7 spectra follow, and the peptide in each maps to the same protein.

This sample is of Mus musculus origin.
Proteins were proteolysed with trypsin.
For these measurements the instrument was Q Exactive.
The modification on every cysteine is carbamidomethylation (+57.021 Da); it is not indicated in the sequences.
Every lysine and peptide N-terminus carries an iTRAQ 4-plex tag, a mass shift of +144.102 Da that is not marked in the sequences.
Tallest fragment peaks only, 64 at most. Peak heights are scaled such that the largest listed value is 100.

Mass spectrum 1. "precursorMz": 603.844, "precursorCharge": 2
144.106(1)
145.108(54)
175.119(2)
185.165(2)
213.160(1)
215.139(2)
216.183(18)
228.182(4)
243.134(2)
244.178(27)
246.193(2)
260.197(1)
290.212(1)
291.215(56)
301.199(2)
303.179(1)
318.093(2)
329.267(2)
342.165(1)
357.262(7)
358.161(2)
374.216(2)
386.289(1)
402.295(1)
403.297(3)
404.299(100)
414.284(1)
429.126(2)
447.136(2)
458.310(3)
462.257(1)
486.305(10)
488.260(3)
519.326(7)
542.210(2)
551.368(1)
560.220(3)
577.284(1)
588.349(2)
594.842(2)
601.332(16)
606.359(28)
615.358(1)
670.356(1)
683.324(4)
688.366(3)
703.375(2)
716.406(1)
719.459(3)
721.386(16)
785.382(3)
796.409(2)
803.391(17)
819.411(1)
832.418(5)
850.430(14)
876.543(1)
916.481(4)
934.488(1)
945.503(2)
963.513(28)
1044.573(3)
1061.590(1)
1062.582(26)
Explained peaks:
404.299 y2+
291.215 y1+
145.108 intact tag
606.359 y4+
963.513 y7+
244.178 b1+
216.183 a1+
803.391 b6+
721.386 y5+
601.332 b4+
850.430 y6+
486.305 b3+
357.262 b2+
519.326 y3+
832.418 y6-H2O+
916.481 b7+
458.310 a3+
688.366 b5+
785.382 b6-H2O+
243.134 int(LE)
945.503 y7-H2O+
588.349 y4-H2O+
594.842 p-H2O++
447.136 int(EDSD)
703.375 y5-H2O+
215.139 int(LE-CO)
318.093 int(DSD)
329.267 a2+
358.161 int(LED)
670.356 b5-H2O+
386.289 y2-H2O+
Peptide candidates:
  VLEDSDLK	confident

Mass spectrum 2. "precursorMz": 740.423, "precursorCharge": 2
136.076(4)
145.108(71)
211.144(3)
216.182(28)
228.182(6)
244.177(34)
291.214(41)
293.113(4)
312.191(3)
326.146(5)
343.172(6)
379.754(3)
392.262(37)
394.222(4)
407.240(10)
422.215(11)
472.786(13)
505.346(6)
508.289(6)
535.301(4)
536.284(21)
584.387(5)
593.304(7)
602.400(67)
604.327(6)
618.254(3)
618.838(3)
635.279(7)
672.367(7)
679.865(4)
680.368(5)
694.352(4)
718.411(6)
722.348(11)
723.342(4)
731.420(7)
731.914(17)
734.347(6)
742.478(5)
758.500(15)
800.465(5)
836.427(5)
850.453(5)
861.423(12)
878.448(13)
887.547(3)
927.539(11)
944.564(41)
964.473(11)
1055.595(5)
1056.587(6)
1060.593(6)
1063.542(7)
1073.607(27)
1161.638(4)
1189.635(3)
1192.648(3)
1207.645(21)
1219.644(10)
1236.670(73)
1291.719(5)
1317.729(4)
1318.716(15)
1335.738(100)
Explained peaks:
1236.670 y9+
145.108 intact tag
602.400 y4+
944.564 y7+
291.214 y1+
392.262 y2+
244.177 b1+
216.182 a1+
1073.607 y8+
536.284 b3+
731.914 p-NH3++
758.500 y5+
472.786 y7++
878.448 b6+
861.423 b6-NH3+
927.539 y7-NH3+
722.348 b5+
407.240 b2+
1219.644 y9-NH3+
593.304 b4+
731.420 p-H2O++
508.289 a3+
343.172 int(GER)
1056.587 y8-NH3+
505.346 y3+
850.453 a6+
1055.595 y8-H2O+
584.387 y4-H2O+
136.076 imm Y
1161.638 a9+
694.352 a5+
293.113 int(YE)
379.754 y5++
312.191 int(PLT)
618.838 y9++
211.144 int(PL)
887.547 y6+
1189.635 b9+
Peptide candidates:
  VYEGERPLTK	confident

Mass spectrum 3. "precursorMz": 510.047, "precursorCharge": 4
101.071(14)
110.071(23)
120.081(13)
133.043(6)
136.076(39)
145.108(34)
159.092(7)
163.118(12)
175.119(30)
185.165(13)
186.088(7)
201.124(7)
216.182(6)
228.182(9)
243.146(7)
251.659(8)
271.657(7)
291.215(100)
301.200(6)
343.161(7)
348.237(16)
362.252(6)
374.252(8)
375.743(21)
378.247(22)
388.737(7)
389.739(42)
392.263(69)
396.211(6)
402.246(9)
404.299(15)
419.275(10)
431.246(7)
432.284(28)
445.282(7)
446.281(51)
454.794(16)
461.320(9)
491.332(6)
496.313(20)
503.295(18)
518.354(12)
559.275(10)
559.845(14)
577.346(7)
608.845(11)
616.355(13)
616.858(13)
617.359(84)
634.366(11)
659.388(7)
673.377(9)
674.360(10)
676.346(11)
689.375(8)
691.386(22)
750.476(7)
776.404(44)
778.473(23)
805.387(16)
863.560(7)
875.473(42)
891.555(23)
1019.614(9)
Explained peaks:
291.215 y1+
617.359 b8++
392.263 y2+
446.281 b5++
389.739 b4++
136.076 imm Y
145.108 intact tag
891.555 b5+
778.473 b4+
691.386 y6+
503.295 y3-NH3+
101.071 imm Q
559.845 b7++
616.355 y5-H2O+
518.354 b2+
634.366 y5+
608.845 b8-NH3++
674.360 y6-NH3+
673.377 y6-H2O+
1019.614 b6+
374.252 y2-H2O+
251.659 y3-H2O++
863.560 a5+
750.476 a4+
186.088 int(GQ)
577.346 y4+
343.161 int(QVD)
Peptide candidates:
  TKPYIQVDIGGGQTK	confident

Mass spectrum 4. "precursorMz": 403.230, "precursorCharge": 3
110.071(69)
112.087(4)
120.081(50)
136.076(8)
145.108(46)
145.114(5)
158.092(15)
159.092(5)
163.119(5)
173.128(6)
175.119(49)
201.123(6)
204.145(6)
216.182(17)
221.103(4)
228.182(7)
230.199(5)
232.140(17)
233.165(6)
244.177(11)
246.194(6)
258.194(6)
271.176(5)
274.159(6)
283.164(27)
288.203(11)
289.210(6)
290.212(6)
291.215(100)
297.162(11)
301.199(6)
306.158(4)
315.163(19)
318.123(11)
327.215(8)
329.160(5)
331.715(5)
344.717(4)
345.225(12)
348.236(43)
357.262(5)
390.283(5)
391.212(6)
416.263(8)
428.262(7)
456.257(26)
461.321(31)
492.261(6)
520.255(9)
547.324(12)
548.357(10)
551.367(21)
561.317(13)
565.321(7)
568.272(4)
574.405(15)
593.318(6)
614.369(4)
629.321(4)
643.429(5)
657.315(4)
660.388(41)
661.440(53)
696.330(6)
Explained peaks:
291.215 y1+
110.071 imm H
120.081 imm F
145.108 intact tag
456.257 b3-CH4SO+
551.367 y3+
216.182 a1+
244.177 b1+
520.255 b3+
327.215 b2-CH4SO+
492.261 a3+
593.318 b4-CH4SO+
391.212 b2+
329.160 b4++
629.321 a4+
344.717 y4++
657.315 b4+
Peptide candidates:
  VM[Oxidation]EHFIK	probable

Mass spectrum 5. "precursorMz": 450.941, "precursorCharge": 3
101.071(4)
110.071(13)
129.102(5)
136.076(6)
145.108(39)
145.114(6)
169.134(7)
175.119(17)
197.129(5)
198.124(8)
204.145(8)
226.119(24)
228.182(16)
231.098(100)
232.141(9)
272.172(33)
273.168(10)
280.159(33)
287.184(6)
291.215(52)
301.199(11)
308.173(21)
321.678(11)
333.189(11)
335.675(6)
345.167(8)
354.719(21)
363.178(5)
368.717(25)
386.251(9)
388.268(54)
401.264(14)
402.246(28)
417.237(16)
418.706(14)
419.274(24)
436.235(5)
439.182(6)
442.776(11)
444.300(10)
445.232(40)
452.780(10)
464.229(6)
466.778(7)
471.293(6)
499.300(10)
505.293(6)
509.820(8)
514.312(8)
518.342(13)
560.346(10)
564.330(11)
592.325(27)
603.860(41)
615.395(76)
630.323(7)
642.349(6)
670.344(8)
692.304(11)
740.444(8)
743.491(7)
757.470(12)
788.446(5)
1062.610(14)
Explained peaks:
615.395 y4+
291.215 y1+
145.108 intact tag
402.246 y2-NH3+
368.717 b4++
419.274 y2+
401.264 y2-H2O+
518.342 y3+
333.189 b2+
444.300 y5++
560.346 y7++
232.141 b1+
204.145 a1+
509.820 y6++
466.778 b6++
464.229 b3+
505.293 int(TMK)
436.235 a3+
101.071 imm Q
Peptide candidates:
  STMKPVQK	confident

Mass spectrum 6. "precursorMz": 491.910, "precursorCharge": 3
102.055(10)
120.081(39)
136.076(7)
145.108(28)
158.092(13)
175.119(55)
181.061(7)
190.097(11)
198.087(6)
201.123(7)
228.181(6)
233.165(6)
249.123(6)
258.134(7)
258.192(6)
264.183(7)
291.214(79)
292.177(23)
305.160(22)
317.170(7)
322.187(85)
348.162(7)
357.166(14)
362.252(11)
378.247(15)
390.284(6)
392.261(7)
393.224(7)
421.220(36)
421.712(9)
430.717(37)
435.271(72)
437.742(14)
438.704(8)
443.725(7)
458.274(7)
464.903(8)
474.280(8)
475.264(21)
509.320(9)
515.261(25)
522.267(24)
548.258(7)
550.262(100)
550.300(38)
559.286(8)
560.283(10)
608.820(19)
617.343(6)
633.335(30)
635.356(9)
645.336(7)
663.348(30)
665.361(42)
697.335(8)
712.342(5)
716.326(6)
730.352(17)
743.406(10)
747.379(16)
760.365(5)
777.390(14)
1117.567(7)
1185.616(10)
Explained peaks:
550.262 b3+
322.187 y2+
435.271 y3+
175.119 y1+
120.081 imm F
550.300 y4+
421.220 b2+
633.335 y5-CH4SO+
663.348 b4+
145.108 intact tag
522.267 a3+
292.177 b1+
305.160 y2-NH3+
747.379 y6-CH4SO+
777.390 b5+
158.092 y1-NH3+
102.055 imm E
635.356 a4+
697.335 y5+
264.183 a1+
645.336 b4-H2O+
393.224 a2+
760.365 b5-NH3+
Peptide candidates:
  FEELNM[Oxidation]DLFR	confident

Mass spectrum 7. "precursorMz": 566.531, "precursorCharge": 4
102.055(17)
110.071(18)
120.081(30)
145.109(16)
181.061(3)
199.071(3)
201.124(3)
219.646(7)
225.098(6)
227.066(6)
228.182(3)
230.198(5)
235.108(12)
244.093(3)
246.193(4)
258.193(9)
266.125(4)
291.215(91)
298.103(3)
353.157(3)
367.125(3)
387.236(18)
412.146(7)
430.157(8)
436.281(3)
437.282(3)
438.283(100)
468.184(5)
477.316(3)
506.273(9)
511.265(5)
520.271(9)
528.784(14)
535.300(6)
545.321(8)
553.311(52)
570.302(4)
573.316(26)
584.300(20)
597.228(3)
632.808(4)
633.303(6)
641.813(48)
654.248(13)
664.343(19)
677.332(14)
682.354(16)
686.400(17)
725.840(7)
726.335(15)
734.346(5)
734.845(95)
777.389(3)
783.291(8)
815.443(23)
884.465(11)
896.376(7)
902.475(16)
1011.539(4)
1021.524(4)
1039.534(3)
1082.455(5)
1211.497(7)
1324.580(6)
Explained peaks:
438.283 y2+
734.845 b11++
291.215 y1+
553.311 y3+
641.813 b9++
120.081 imm F
573.316 b3+
815.443 b5+
584.300 b8++
664.343 y4-H2O+
387.236 b2+
110.071 imm H
686.400 b4+
102.055 imm E
145.109 intact tag
902.475 b6+
682.354 y4+
726.335 b11-NH3++
677.332 b10++
884.465 b6-H2O+
520.271 b7++
258.193 b1+
430.157 int(QDAD)
545.321 a3+
219.646 y2++
725.840 b11-H2O++
535.300 y3-H2O+
225.098 int(SH)
633.303 b9-NH3++
511.265 b7-H2O++
230.198 a1+
468.184 int(SHQD)
632.808 b9-H2O++
266.125 int(HQ)
1011.539 a7+
1021.524 b7-H2O+
353.157 int(SHQ)
1039.534 b7+
244.093 int(QD)
Peptide candidates:
  IEWLESHQDADIEDFK	confident

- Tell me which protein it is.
  Endoplasmic reticulum chaperone BiP (Hspa5, P20029).

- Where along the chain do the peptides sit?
  TKPYIQVDIGGGQTK (125-139), VMEHFIK (263-269), FEELNMDLFR (328-337), STMKPVQK (338-345), VLEDSDLK (346-353), VYEGERPLTK (466-475), IEWLESHQDADIEDFK (603-618).

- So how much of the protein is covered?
  Coverage: 74 of 655 residues, 11%.